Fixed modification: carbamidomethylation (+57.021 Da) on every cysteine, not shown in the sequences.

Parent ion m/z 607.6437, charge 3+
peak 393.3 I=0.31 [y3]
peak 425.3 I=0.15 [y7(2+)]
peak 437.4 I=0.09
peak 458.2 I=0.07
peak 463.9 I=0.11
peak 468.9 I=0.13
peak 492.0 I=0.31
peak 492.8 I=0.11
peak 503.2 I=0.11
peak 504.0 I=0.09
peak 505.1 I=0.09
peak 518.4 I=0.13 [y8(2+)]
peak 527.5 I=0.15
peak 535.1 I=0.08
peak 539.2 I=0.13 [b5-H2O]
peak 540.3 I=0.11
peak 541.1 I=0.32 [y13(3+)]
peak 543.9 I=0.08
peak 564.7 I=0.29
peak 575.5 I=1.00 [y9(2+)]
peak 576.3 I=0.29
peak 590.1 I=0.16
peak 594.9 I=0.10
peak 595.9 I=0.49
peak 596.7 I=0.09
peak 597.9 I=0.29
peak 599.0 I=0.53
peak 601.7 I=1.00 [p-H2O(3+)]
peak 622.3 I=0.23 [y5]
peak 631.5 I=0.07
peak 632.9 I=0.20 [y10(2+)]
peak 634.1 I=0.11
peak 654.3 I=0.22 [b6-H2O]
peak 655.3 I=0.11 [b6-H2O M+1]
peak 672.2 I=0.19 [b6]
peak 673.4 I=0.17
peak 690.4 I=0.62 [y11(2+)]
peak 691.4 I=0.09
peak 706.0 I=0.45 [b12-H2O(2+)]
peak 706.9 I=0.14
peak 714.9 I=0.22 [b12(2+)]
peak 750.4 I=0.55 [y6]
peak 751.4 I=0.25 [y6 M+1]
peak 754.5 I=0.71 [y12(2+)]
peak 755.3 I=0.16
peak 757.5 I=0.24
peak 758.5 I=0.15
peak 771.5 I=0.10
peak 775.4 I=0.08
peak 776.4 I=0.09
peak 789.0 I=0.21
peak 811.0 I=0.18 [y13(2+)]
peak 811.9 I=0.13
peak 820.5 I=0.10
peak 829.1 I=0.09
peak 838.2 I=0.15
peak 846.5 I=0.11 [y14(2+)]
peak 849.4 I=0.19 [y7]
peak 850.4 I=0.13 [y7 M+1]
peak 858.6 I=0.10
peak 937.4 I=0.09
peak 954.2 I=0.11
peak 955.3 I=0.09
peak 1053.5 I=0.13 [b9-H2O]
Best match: EAIKDDNWVKNDFVK [0.99]
Molecular formula: C82H125N21O26; Calculated monoisotopic mass: 1819.9105 Da; Explained intensity: 55%; Bond coverage: 11 of 14; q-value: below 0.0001; Protein: Malate dehydrogenase (CGI_10015642, K1PU26); Position in protein: 209-223; Taxon: Magallana gigas; Residues whose order the peaks leave open: N11-D12, F13-K15

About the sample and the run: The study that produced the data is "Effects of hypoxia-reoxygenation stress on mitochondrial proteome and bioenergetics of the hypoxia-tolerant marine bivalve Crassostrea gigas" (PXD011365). This sample is of Magallana gigas origin. Conditions of this sample: material: gill mitochondria; extract: phosphoprotein-enriched mitochondrial proteins. Peptides were produced with trypsin as the protease. Fragment tolerance: 0.5 m/z.